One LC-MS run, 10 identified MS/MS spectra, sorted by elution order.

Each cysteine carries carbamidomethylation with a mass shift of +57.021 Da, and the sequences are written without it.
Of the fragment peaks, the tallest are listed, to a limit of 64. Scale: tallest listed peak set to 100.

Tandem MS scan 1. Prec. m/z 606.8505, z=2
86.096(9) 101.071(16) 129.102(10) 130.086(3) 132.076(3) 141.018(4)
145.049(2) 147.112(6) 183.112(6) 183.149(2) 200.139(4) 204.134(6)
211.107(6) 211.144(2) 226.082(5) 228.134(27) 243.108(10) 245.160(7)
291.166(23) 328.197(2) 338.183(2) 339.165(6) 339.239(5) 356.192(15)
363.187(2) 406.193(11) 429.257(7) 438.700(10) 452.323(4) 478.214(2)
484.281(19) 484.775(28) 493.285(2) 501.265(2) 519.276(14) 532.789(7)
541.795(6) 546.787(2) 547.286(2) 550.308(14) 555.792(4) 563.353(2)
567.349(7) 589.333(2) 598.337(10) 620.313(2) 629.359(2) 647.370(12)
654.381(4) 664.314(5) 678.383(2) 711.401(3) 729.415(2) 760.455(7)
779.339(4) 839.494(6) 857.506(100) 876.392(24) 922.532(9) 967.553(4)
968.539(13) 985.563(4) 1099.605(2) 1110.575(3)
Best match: LNQPIKIDSGK (confident, 99%)
Modifications: none
Share of listed intensity explained: 81%
Stretches of unproven order: none
Annotation:
imm. L/I 86.10
imm. Q 101.07
y1-H2O 129.10
y1-NH3 130.09
y1 147.11
internal PI-CO 183.15
a2 200.14
y2 204.13
b2-NH3 211.11
internal PI 211.14
b2 228.13
internal NQ 243.11
y3 291.17
a3 328.20
b3-H2O 338.18
b3-NH3 339.17
internal PIK 339.24
b3 356.19
y4 406.19
y8++ 429.26
internal PIKI 452.32
y9-H2O++ 484.28
y9-NH3++ 484.78
y9++ 493.29
y5-H2O 501.27
y5 519.28
y10-NH3++ 541.80
y10++ 550.31
internal PIKID 567.35
prec-NH3++ 598.34
y6-H2O 629.36
y6 647.37
internal PIKIDS 654.38
y7 760.46
y8-H2O 839.49
y8 857.51
b8 922.53
y9-H2O 967.55
y9-NH3 968.54
y9 985.56
y10 1099.61

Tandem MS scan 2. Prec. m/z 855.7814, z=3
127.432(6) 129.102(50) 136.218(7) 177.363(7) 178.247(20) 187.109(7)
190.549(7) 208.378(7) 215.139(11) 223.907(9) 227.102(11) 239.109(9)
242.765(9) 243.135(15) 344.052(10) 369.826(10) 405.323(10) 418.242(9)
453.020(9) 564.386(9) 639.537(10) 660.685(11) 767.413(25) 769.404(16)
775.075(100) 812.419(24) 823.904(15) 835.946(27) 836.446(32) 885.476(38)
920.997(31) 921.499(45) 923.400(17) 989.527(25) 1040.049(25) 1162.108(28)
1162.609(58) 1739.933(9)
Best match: IEPFTHAVHAVRPHQGQIETAAR (probable, 90%)
Modifications: none
Share of listed intensity explained: 61%
Stretches of unproven order: I1-E2, P3-F4, A10-E19, T20-R23
Annotation:
a2 215.14
b2 243.14
y4 418.24
y14++ 767.41
y21+++ 775.08
y15++ 835.95
y15++ isotope 836.45
y16++ 885.48
y17++ 921.00
y17++ isotope 921.50
y18++ 989.53
y19++ 1040.05
y21++ 1162.11
y21++ isotope 1162.61

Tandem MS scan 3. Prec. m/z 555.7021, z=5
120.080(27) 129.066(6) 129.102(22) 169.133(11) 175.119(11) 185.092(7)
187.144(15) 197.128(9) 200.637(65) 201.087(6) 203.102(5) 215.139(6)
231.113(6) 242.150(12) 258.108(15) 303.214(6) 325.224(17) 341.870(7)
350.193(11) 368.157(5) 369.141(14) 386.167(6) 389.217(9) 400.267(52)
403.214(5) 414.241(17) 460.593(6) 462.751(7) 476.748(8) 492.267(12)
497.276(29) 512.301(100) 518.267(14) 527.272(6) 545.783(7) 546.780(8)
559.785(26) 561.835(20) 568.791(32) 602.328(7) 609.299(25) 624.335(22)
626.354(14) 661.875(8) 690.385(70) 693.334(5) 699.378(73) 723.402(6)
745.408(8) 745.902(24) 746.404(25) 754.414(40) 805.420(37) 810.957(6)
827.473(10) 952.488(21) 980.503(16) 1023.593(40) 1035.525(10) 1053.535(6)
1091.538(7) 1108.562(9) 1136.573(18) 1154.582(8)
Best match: LQEHTPVFTTIQGAEVPVKPSDPKR (confident, 99%)
Modifications: none
Share of listed intensity explained: 84%
Stretches of unproven order: L1-Q2, E3-T5, P6-V7, P17-V18, S21-D22
Annotation:
imm. F 120.08
internal GA 129.07
internal PV-CO 169.13
y1 175.12
internal PS 185.09
internal TI-CO 187.14
internal PV 197.13
y3++ 200.64
internal AE 201.09
internal TT 203.10
internal TI 215.14
b2 242.15
internal QE 258.11
y2 303.21
internal PVK 325.22
y9+++ 341.87
y6++ 350.19
internal EHT 368.16
internal QGAE 386.17
y3 400.27
b7++ 403.21
y7++ 414.24
y13+++ 460.59
b8++ 476.75
y9++ 512.30
b9-H2O++ 518.27
b9++ 527.27
y10++ 561.84
b10-H2O++ 568.79
y5 602.33
b5 609.30
internal PVKPSD 624.34
y11++ 626.35
y12++ 661.88
y13++ 690.39
y6 699.38
y14-H2O++ 745.41
y14-NH3++ 745.90
y14-NH3++ isotope 746.40
y14++ 754.41
b7 805.42
y15++ 810.96
y7 827.47
b8 952.49
y9 1023.59
b9-H2O 1035.53
b9 1053.54
b10-H2O 1136.57
b10 1154.58

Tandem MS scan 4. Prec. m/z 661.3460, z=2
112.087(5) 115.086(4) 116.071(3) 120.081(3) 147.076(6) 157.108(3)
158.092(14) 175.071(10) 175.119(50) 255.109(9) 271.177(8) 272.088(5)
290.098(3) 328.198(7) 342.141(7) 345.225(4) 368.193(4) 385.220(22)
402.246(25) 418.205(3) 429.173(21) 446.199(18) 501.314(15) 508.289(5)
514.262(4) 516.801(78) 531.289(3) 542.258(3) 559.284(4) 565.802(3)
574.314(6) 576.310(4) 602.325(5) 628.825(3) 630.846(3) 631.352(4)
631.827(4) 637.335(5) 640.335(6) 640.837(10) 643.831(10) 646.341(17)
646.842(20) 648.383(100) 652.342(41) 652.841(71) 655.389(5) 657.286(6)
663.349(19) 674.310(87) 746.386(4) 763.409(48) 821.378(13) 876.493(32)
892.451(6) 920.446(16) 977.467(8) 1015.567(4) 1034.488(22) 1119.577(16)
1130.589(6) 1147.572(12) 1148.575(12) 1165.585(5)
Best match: SSDRIDFVGGLR (confident, 99%)
Modifications: none
Share of listed intensity explained: 78%
Stretches of unproven order: none
Annotation:
imm. R-NH3 112.09
imm. F 120.08
a2 147.08
y1-H2O 157.11
y1-NH3 158.09
b2 175.07
y1 175.12
y2-NH3 271.18
b3-H2O 272.09
b3 290.10
y3-NH3 328.20
y3 345.23
y4-NH3 385.22
y4 402.25
a4 418.21
b4-NH3 429.17
b4 446.20
y5 501.31
y9-NH3++ 508.29
y9++ 516.80
a5 531.29
b5-NH3 542.26
b5 559.28
y10-NH3++ 565.80
y10++ 574.31
y6-NH3 631.35
y6 648.38
prec-H2O++ 652.34
b6-NH3 657.29
b6 674.31
y7-NH3 746.39
y7 763.41
b7 821.38
y8 876.49
a8 892.45
b8 920.45
b9 977.47
y9-NH3 1015.57
b10 1034.49
a11 1119.58
y10-NH3 1130.59
b11 1147.57
b11 isotope 1148.58

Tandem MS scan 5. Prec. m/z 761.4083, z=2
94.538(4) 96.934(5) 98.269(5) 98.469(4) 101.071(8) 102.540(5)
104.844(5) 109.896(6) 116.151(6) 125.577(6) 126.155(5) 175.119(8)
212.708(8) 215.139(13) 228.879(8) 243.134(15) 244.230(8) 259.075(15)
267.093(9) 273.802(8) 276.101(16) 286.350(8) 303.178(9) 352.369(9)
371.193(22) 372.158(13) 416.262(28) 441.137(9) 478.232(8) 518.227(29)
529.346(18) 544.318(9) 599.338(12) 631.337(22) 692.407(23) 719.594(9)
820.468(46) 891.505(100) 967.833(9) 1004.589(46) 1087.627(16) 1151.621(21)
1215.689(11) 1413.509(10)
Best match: LEQM(+15.99)IAQYILQR (confident, 99%)
Modifications: oxidation on M4
Share of listed intensity explained: 66%
Stretches of unproven order: L1-E2
Annotation:
imm. Q 101.07
y1 175.12
a2 215.14
b2 243.13
internal QM(+15.99) 276.10
y2 303.18
b3 371.19
y3 416.26
b4 518.23
y4 529.35
y5 692.41
y6 820.47
y7 891.51
y8 1004.59
y9-CH4SO 1087.63
y9 1151.62
y10-CH4SO 1215.69

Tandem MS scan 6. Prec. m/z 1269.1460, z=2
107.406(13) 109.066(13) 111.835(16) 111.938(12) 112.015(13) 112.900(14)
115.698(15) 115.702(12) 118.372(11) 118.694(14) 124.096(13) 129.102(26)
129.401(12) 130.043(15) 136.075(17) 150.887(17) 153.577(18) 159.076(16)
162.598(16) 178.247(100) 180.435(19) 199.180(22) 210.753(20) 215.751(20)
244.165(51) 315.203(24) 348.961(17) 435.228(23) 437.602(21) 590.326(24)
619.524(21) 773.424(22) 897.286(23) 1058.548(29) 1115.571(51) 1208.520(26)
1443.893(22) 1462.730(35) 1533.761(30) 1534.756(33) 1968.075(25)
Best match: ILSAYKDNVAFAEGPEIEQFAPK (probable, 90%)
Modifications: none
Share of listed intensity explained: 39%
Stretches of unproven order: I1-V9, F11-E13, P15-E18, Q19-F20, P22-K23
Annotation:
y1-H2O 129.10
imm. Y 136.08
a2 199.18
y2 244.17
y3 315.20
y5 590.33
b7-H2O 773.42
y9 1058.55
y10 1115.57
y13 1462.73
y14 1533.76
y14 isotope 1534.76

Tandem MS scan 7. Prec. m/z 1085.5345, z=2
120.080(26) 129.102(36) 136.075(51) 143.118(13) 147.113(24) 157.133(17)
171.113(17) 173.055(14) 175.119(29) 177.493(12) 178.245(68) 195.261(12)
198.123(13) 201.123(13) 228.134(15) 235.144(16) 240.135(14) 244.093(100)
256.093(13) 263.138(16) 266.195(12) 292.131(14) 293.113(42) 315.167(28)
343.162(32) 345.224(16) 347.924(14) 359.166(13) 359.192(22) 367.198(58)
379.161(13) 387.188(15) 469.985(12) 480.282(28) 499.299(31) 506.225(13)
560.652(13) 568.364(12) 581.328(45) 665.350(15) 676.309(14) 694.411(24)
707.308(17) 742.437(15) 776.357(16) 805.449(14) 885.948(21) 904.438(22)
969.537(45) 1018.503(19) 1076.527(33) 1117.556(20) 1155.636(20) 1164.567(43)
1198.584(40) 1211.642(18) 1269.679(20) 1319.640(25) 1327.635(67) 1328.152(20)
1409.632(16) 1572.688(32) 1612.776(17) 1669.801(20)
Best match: IADDDDQKNSVFQITLGYK (probable, 90%)
Modifications: none
Share of listed intensity explained: 28%
Stretches of unproven order: I1-K8, S10-V11, F12-Q13, G17-Y18
Annotation:
imm. F 120.08
y1-H2O 129.10
imm. Y 136.08
y1 147.11
a2 157.13
y3 367.20
y4 480.28
y5 581.33
y6 694.41
y7-NH3 805.45
y8 969.54
prec-H2O++ 1076.53
y10 1155.64
y11 1269.68

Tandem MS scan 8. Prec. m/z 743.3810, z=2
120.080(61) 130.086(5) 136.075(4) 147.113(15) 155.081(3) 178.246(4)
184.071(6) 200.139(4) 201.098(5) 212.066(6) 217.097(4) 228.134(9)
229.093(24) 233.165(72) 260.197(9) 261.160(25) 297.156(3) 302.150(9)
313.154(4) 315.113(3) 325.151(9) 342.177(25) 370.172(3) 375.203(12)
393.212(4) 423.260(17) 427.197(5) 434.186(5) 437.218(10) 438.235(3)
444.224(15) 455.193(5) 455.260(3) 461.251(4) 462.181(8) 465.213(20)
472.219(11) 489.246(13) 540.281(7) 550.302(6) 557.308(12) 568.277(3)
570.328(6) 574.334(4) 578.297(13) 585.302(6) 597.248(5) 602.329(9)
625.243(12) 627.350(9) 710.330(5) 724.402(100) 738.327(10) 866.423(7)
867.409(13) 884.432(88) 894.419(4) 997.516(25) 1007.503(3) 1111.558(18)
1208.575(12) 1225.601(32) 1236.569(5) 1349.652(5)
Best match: FLNNICPGFYIK (confident, 99%)
Modifications: only the fixed ones
Share of listed intensity explained: 79%
Stretches of unproven order: F1-L2
Annotation:
imm. F 120.08
y1-NH3 130.09
imm. Y 136.08
y1 147.11
internal PG 155.08
internal LN-CO 200.14
internal NN-CO 201.10
internal LN 228.13
internal NN 229.09
a2 233.17
y2 260.20
b2 261.16
internal PGF 302.15
internal CPG 315.11
internal LNN 342.18
b3 375.20
y3 423.26
internal LNNI 455.26
a4 461.25
internal CPGF 462.18
internal PGFY 465.21
b4-NH3 472.22
b4 489.25
y4 570.33
a5 574.33
internal PGFYI 578.30
b5-NH3 585.30
b5 602.33
y5 627.35
y6 724.40
y7-NH3 867.41
y7 884.43
y8 997.52
y9 1111.56
y10 1225.60

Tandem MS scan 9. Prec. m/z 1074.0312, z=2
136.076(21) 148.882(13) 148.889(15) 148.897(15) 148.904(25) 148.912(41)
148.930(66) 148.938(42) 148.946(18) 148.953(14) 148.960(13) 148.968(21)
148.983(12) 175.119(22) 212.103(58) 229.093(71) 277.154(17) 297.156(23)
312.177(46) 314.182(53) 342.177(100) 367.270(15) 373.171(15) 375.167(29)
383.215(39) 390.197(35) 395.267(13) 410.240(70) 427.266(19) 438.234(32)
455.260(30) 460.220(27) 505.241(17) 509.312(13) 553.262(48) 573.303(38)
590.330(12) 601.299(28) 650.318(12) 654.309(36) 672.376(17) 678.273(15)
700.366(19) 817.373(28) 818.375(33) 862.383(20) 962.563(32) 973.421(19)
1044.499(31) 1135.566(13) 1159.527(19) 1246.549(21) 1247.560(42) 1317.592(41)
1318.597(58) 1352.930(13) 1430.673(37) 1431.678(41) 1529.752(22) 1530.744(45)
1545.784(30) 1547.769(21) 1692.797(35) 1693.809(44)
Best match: GGNLLYVLASDNLYTYNEK (confident, 99%)
Modifications: none
Share of listed intensity explained: 46%
Stretches of unproven order: G1-N3, N12-L13, N17-K19
Annotation:
imm. Y 136.08
b3 229.09
a4 314.18
b4 342.18
y3-NH3 373.17
y3 390.20
a5 427.27
b5-NH3 438.23
b5 455.26
y4 553.26
b6-NH3 601.30
y5 654.31
b7-NH3 700.37
y6 817.37
y8 1044.50
y9 1159.53
y10 1246.55
y11 1317.59
y11 isotope 1318.60
y12 1430.67
y12 isotope 1431.68
y13 1529.75
y14 1692.80
y14 isotope 1693.81

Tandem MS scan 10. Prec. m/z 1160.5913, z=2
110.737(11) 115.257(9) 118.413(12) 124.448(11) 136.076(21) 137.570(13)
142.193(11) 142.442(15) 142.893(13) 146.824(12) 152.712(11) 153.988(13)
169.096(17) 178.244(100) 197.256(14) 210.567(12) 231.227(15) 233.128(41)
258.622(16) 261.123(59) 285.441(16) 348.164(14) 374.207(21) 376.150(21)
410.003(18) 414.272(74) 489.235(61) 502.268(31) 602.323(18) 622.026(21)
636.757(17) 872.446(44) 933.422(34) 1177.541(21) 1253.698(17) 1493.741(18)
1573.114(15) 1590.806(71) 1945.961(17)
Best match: IDPYLQPLYDSLEDMIPAVK (probable, 90%)
Modifications: none
Share of listed intensity explained: 34%
Stretches of unproven order: I1-Y4, L8-I16, P17-K20
Annotation:
imm. Y 136.08
internal PYL 374.21
internal DPY 376.15
y4 414.27
b4 489.24
internal PYLQ 502.27
b5 602.32
y13 1493.74
y14 1590.81

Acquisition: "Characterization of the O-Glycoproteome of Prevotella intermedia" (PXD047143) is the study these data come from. Species sampled: Prevotella intermedia ATCC 25611 = DSM 20706. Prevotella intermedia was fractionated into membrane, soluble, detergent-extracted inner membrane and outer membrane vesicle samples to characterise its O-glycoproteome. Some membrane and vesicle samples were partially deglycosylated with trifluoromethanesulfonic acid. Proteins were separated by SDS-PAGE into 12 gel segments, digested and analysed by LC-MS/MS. Recorded for this sample: strain: ATCC 25611. The peptides come from proteins digested with trypsin. For these measurements the instrument was Orbitrap Fusion Lumos.